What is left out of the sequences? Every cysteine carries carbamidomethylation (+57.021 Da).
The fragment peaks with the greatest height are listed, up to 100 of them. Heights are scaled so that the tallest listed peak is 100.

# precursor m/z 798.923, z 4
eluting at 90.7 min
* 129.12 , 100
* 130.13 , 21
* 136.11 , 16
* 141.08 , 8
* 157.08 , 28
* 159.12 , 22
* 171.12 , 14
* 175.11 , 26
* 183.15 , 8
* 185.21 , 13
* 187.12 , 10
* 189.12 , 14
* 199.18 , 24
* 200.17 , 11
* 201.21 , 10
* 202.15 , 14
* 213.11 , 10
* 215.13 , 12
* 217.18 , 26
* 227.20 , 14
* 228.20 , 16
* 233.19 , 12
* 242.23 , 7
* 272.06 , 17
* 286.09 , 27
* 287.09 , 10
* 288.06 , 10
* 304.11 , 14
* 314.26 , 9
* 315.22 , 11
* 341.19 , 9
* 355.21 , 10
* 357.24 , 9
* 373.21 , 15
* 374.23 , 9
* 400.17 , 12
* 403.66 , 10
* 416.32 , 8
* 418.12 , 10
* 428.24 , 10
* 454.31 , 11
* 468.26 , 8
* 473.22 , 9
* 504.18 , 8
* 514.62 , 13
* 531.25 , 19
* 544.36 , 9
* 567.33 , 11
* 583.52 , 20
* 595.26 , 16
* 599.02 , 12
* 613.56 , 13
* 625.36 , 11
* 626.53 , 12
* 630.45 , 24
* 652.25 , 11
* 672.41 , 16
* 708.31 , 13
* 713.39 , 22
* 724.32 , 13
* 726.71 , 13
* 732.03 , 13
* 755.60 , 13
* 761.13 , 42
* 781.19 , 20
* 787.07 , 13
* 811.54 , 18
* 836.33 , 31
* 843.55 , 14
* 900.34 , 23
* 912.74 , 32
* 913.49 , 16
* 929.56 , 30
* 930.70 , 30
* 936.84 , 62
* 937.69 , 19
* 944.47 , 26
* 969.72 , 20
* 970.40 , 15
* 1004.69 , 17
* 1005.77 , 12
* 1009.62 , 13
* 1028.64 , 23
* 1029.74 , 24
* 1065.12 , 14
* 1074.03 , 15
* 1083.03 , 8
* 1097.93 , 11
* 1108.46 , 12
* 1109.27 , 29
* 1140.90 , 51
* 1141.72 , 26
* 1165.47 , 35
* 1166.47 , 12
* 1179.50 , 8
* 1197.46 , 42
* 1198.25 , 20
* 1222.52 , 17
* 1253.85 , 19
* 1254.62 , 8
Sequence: GVDTSNLLISADAHLLM(+15.99)PYHVAIDKVVER - 0.99
Elemental formula: C141H230N38O44S; Calculated mass: 3191.6649 Da; Matched intensity: 31%; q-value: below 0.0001; Source protein: Adenylosuccinate synthetase (purA, A0QQH7); Taxon: Mycolicibacterium smegmatis; Neutral mass: 3191.663 Da; Residues whose order the peaks leave open: G1-V2, S5-L7, S10-L15, M17-Y19, A22-D24, K25-V27
Marked peaks: {"175.11": "y1", "304.11": "y2", "630.45": "y5", "929.56": "y8", "1028.64": "y9", "583.52": "y10^2", "787.07": "y13^2", "843.55": "y14^2", "1140.90": "y20^2", "761.13": "y20^3", "1197.46": "y21^2", "1253.85": "y22^2", "836.33": "y22^3", "157.08": "b2", "272.06": "b3", "373.21": "b4", "1083.03": "b20^2", "355.21": "b4-H2O", "129.12": "a2", "136.11": "imm Y"}

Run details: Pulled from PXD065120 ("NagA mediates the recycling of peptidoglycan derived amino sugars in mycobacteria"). organism=Mycolicibacterium smegmatis. Sample details: material: whole cells; medium: Middlebrook 7H9; time: mid-exponential phase (OD600 0.8); genotype: wild type. The peptides result from digestion with trypsin. Acquisition was done on Orbitrap Fusion. Fragment tolerance: 0.5 m/z.